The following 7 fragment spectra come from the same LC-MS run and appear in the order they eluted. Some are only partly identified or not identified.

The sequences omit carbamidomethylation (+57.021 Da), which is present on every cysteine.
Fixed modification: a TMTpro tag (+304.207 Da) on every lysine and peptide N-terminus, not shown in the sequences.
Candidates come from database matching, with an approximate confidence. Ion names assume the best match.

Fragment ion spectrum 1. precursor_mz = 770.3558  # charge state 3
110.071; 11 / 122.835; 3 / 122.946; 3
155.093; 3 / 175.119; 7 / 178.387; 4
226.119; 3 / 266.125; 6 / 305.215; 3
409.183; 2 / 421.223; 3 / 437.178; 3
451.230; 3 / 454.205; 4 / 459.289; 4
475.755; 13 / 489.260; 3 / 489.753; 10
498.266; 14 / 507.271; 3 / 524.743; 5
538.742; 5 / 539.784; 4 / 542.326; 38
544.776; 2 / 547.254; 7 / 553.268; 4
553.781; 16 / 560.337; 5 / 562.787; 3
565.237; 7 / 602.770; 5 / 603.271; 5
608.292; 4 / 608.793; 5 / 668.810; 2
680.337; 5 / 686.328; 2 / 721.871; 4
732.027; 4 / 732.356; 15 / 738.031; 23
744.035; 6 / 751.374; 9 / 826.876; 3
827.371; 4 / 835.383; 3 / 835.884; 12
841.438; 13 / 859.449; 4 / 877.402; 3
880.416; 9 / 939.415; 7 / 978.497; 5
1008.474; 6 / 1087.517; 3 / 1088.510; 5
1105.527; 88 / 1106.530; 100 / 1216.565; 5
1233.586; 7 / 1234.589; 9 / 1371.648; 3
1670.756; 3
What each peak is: {"175.119": "y1 +R", "451.230": "y3 +FE", "226.119": "y3++", "680.337": "y5 +TQ", "751.374": "y6 +A", "880.416": "y7 +E", "1008.474": "y8 +Q", "1105.527": "y9 +P", "553.268": "y9++", "1233.586": "y10 +Q", "835.383": "y14++", "459.289": "b2 +PG", "939.415": "b6", "538.742": "b7++ +H", "602.770": "b8++ +Q", "1087.517": "y9-H2O", "1088.510": "y9-NH3", "1216.565": "y10-NH3", "608.292": "y10-H2O++", "826.876": "y14-NH3++", "542.326": "b3-H3PO4", "841.438": "b6-H3PO4", "978.497": "b7-H3PO4", "489.753": "b7-H3PO4++", "553.781": "b8-H3PO4++", "266.125": "internal HQ", "437.178": "internal PSDH", "565.237": "internal PSDHQ", "110.071": "Imm-H", "305.215": "intact tag", "603.271": "b8++ 13C", "608.793": "y10-H2O++ 13C", "827.371": "y14-NH3++ 13C", "1106.530": "y9 13C", "1234.589": "y10 13C"}
Call: PGT[Phospho]PSDHQPQEATQFER (fairly high) or PGTPS[Phospho]DHQPQEATQFER (very low)
Too few site-determining ions to place the modification firmly.
Formula: C89[13C]7H147N26[15N]2O36P
Error: +0.4 ppm
Matched intensity: 72%

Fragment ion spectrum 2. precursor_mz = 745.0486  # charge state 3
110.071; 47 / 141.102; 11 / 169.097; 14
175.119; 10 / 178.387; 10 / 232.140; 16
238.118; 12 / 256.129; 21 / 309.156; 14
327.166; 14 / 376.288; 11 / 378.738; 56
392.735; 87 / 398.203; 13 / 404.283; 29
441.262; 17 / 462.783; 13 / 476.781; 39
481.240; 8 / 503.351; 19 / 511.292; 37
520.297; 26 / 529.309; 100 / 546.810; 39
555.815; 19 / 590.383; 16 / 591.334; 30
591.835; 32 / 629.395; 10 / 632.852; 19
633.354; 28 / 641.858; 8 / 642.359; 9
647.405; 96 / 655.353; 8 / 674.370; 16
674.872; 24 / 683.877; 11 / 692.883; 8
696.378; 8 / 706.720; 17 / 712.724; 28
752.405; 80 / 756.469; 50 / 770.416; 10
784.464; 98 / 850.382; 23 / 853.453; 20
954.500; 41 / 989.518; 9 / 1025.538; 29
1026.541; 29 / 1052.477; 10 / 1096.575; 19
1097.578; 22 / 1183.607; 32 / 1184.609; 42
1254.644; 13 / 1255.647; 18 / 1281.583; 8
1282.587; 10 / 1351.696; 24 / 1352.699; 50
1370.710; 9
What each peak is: {"175.119": "y1 +R", "232.140": "y2 +G", "529.309": "y5 +PSL", "850.382": "y8 +PGS[Phospho]", "1052.477": "y10 +TT", "1281.583": "y13 +SAA", "404.283": "b1 +V", "503.351": "b2 +V", "590.383": "b3 +S", "647.405": "b4 +G", "784.464": "b5 +H", "392.735": "b5++", "441.262": "b6++ +P", "476.781": "b7++ +A", "520.297": "b8++ +S", "555.815": "b9++ +A", "591.334": "b10++ +A", "641.858": "b11++ +T", "655.353": "y7-H3PO4", "752.405": "y8-H3PO4", "853.453": "y9-H3PO4", "954.500": "y10-H3PO4", "1025.538": "y11-H3PO4", "1096.575": "y12-H3PO4", "1183.607": "y13-H3PO4", "1254.644": "y14-H3PO4", "1351.696": "y15-H3PO4", "629.395": "b4-H2O", "546.810": "b9-H2O++", "632.852": "b11-H2O++", "376.288": "a1", "756.469": "a5", "141.102": "internal PA-CO", "169.097": "internal PA", "238.118": "internal PAS-H2O", "256.129": "internal PAS", "327.166": "internal PASA", "398.203": "internal PASAA", "110.071": "Imm-H", "591.835": "b10++ 13C", "633.354": "b11-H2O++ 13C", "642.359": "b11++ 13C", "1026.541": "y11-H3PO4 13C", "1097.578": "y12-H3PO4 13C", "1184.609": "y13-H3PO4 13C", "1255.647": "y14-H3PO4 13C", "1282.587": "y13 13C"}
Call: VVSGHPASAATTPGS[Phospho]PSLGR (fairly high)
Formula: C86[13C]7H155N26[15N]2O33P
Error: +0.7 ppm
Matched intensity: 81%

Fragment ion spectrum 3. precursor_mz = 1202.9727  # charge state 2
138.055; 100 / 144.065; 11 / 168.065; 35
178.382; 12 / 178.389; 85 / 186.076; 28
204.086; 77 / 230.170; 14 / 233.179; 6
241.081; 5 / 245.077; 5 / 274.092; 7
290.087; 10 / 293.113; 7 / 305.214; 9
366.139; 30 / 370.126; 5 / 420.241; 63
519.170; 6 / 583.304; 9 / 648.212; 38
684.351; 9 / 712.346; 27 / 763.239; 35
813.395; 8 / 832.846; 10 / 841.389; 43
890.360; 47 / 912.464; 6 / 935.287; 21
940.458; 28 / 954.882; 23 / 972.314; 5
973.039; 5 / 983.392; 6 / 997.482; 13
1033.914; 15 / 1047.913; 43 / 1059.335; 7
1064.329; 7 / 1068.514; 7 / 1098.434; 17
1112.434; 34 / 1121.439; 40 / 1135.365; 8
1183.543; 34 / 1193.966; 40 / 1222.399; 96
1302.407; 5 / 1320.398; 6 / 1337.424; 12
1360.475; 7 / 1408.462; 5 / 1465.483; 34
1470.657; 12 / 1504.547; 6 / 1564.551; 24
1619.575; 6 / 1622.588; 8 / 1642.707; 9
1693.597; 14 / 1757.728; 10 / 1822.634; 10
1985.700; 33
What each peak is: {"519.170": "y4", "648.212": "y5 +E", "763.239": "y6 +D", "935.287": "y8 +GD", "1064.329": "y9 +E", "1135.365": "y10 +A", "1222.399": "y11 +S", "1337.424": "y12 +D", "1408.462": "y13 +A", "1465.483": "y14 +G", "1564.551": "y15 +V", "1693.597": "y16 +E", "1822.634": "y17 +E", "1985.700": "y18 +Y", "420.241": "b1 +D", "583.304": "b2 +Y", "712.346": "b3 +E", "841.389": "b4 +E", "940.458": "b5 +V", "997.482": "b6 +G", "1068.514": "b7 +A", "1183.543": "b8 +D", "1470.657": "b11 +SAE", "1642.707": "b13 +GD", "1757.728": "b14 +D", "684.351": "a3", "813.395": "a4", "912.464": "a5", "1193.966": "prec-H2O++", "245.077": "internal DE", "293.113": "internal YE", "305.214": "intact tag"}
Call: DYEEVGADSAEGDDEGEEY + a sodium ion in place of a proton (+21.982 Da) (site open) (fairly high)

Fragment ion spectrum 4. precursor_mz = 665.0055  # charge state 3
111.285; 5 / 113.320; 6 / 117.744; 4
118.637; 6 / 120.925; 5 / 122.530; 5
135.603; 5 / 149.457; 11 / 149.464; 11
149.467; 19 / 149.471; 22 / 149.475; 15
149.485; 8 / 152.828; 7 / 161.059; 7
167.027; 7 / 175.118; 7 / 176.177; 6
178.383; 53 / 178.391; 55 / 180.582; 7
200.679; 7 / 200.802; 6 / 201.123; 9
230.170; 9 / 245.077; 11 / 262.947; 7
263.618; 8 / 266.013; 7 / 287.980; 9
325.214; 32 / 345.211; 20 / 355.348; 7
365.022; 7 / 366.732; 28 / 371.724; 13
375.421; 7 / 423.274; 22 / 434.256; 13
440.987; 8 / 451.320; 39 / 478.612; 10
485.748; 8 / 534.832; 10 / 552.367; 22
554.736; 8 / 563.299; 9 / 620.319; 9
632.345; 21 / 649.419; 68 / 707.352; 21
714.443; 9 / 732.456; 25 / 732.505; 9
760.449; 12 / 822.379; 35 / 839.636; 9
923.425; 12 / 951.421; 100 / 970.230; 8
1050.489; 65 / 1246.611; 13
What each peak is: {"451.320": "y1 +K", "552.367": "y2 +T", "649.419": "y3 +P", "325.214": "y3++", "434.256": "b1 +E", "563.299": "b2 +E", "620.319": "b3 +G", "707.352": "b4 +S", "822.379": "b5 +D", "951.421": "b6 +E", "1050.489": "b7 +V", "732.456": "y4-H3PO4", "366.732": "y4-H3PO4++", "423.274": "y5-H3PO4++", "1246.611": "b9-H3PO4", "923.425": "a6", "632.345": "prec-H3PO4+++", "245.077": "internal DE"}
Call: EEGSDEVLT[Phospho]PTK (high)
Formula: C70[13C]14H140N15[15N]4O33P
Error: -0.1 ppm
Matched intensity: 53%
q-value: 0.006

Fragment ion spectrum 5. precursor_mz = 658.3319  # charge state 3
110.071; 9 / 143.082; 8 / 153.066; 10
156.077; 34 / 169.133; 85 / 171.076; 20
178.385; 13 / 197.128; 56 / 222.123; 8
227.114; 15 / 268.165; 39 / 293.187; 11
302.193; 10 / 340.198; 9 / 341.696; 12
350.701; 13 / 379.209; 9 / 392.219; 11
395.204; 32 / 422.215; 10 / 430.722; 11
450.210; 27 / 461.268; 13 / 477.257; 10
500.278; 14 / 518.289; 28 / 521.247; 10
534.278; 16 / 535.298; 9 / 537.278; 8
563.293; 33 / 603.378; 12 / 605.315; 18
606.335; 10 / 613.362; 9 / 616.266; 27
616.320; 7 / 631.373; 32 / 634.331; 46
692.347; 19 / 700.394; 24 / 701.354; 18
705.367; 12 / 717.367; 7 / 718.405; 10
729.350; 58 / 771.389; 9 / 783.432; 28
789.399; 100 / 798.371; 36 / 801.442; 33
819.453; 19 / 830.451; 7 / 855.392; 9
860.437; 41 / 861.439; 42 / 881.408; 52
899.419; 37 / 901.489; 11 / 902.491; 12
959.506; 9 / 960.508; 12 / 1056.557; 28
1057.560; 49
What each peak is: {"156.077": "y1 +H", "227.114": "y2 +A", "340.198": "y3 +L", "477.257": "y4 +H", "534.278": "y5 +G", "605.315": "y6 +A", "692.347": "y7 +S", "789.399": "y8 +P", "395.204": "y8++", "860.437": "y9 +A", "430.722": "y9++", "959.506": "y10 +V", "1056.557": "y11 +P", "616.266": "b3 +SS[Phospho]G", "729.350": "b4 +L", "771.389": "y8-H2O", "461.268": "b2-H3PO4", "518.289": "b3-H3PO4", "631.373": "b4-H3PO4", "718.405": "b5-H3PO4", "798.371": "b5-H2O", "819.453": "b6-H3PO4", "899.419": "b6-H2O", "701.354": "a4", "169.133": "internal PV-CO", "197.128": "internal PV", "268.165": "internal PVA", "379.209": "internal AGHL", "450.210": "internal PSAGH", "563.293": "internal PSAGHL", "110.071": "Imm-H", "861.439": "y9 13C"}
Call: SS[Phospho]GLSTPVAPSAGHLAH (medium) or S[Phospho]SGLSTPVAPSAGHLAH (very low)
Too few site-determining ions to place the modification firmly.

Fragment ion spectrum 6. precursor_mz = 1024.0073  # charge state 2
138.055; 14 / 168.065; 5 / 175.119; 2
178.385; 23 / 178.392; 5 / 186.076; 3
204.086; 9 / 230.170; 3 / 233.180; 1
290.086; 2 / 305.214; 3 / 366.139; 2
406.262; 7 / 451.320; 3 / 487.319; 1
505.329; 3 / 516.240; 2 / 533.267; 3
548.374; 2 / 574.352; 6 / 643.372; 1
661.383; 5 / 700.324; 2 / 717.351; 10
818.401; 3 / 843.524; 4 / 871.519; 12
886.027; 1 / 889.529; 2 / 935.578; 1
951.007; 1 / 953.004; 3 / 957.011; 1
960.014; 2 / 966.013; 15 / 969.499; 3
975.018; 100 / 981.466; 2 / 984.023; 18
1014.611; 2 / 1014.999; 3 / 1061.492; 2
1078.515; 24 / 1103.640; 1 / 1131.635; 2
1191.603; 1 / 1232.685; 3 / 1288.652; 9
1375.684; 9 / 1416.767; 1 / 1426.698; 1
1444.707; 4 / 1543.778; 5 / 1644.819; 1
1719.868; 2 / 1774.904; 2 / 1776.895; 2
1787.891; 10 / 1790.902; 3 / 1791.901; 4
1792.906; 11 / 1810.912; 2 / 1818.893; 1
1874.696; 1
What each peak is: {"175.119": "y1 +R", "533.267": "y5", "717.351": "y7 +PS", "818.401": "y8 +T", "981.466": "y9 +Y", "1078.515": "y10 +P", "1191.603": "y11 +I", "1288.652": "y12 +P", "1375.684": "y13 +S", "406.262": "b1 +T", "505.329": "b2 +V", "969.499": "b6", "516.240": "y5-NH3", "700.324": "y7-NH3", "1061.492": "y10-NH3", "1444.707": "y14-H3PO4", "1543.778": "y15-H3PO4", "487.319": "b2-H2O", "574.352": "b3-H3PO4", "661.383": "b4-H3PO4", "871.519": "b6-H3PO4", "1131.635": "b8-H3PO4", "1232.685": "b9-H3PO4", "1416.767": "b11-H3PO4", "1774.904": "b15-H3PO4", "975.018": "prec-H3PO4++", "1014.999": "prec-H2O++", "305.214": "intact tag"}
Call: TVS[Phospho]SPIPYTPSPSSSR (fairly high) or TVSS[Phospho]PIPYTPSPSSSR (very low)
Too few site-determining ions to place the modification firmly.
Formula: C80[13C]7H141N20[15N]2O32P
Error: +0.2 ppm
Matched intensity: 58%
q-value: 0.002

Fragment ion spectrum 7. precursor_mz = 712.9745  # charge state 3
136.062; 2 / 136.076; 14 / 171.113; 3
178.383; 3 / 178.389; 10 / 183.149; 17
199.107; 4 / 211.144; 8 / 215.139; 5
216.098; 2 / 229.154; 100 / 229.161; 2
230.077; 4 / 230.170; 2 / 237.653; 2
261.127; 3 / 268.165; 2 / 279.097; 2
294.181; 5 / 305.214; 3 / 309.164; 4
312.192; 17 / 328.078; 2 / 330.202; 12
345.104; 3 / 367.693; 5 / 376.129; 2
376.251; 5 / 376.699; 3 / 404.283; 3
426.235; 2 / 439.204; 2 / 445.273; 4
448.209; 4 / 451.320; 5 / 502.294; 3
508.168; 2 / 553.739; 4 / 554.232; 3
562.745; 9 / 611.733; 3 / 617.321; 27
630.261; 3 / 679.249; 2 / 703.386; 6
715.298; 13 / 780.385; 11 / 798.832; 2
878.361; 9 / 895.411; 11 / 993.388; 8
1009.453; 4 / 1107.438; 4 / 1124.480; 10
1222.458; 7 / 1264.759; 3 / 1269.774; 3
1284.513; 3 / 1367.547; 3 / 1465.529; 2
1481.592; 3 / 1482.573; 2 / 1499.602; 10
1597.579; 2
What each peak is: {"229.154": "y2 +PL", "330.202": "y3 +T", "376.251": "b1 +A", "715.298": "b4 +S[Phospho]GD", "878.361": "b5 +Y", "993.388": "b6 +D", "1107.438": "b7 +N", "1222.458": "b8 +D", "1597.579": "b11 +CTN", "211.144": "y2-H2O", "312.192": "y3-H2O", "445.273": "b2-H3PO4", "502.294": "b3-H3PO4", "617.321": "b4-H3PO4", "780.385": "b5-H3PO4", "895.411": "b6-H3PO4", "1009.453": "b7-H3PO4", "1124.480": "b8-H3PO4", "1284.513": "b9-H3PO4", "1465.529": "b10-H2O", "1499.602": "b11-H3PO4", "171.113": "internal TP-CO", "199.107": "internal TP", "215.139": "internal IT", "216.098": "internal TN", "230.077": "internal DN", "279.097": "internal DY", "345.104": "internal DND", "376.129": "internal CTN", "426.235": "internal TNPI", "508.168": "internal DYDN", "136.076": "Imm-Y", "305.214": "intact tag"}
Call: AS[Phospho]GDYDNDCTNPITPL (high)
Formula: C80[13C]7H135N20[15N]2O36PS
Error: -1.2 ppm
Matched intensity: 72%

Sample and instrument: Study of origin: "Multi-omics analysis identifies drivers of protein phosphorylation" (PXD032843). The sample was obtained from Mus musculus. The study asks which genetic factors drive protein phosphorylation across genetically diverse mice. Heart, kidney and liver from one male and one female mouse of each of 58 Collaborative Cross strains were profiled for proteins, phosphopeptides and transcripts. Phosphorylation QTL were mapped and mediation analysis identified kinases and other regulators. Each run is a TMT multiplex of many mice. Experimental condition: strain: Collaborative Cross strains (mixed in multiplex); material: kidney; treatment: fasted 6 hours; extract: Fe-NTA phosphopeptide enrichment; multiplexed samples: male and female mice of 58 Collaborative Cross strains plus pooled reference. Proteins were cut into peptides with trypsin. Method used for fragmentation: HCD.